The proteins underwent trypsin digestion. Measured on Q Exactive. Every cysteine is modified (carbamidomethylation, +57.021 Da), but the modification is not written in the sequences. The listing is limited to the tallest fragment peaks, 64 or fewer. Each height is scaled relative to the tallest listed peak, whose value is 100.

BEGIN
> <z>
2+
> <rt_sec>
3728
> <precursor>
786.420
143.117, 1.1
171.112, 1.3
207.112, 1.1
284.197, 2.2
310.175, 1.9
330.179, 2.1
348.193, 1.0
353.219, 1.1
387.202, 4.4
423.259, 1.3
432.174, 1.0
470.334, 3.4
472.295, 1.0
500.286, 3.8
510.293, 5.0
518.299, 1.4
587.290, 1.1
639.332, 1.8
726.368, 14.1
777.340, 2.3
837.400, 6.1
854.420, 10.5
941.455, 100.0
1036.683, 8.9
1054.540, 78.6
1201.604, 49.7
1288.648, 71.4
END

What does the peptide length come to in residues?
14 residues in total.

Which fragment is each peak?
310.175 (y2), 423.259 (y3), 510.293 (y4), 639.332 (y5), 726.368 (y6), 854.420 (y7), 941.455 (y8), 1054.540 (y9), 1201.604 (y10), 1288.648 (y11), 171.112 (b2), 284.197 (b3), 518.299 (b5), 837.400 (y7-NH3), 353.219 (b4-H2O), 500.286 (b5-H2O), 143.117 (a2), 330.179 (int. LSF-H2O), 348.193 (int. LSF), 432.174 (int. SQSE)

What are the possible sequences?
GLLSFISQSESLYK, almost certain

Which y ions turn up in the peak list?
y2, y3, y4, y5, y6, y7, y8, y9, y10 and y11.

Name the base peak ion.
The peak at m/z 941.455 belongs to y8, i.e. the last 8 residues (SQSESLYK), charge 1+.

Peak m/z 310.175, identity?
m/z 310.175 corresponds to y2, i.e. the last 2 residues (YK), charge 1+.

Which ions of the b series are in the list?
b2, b3 and b5.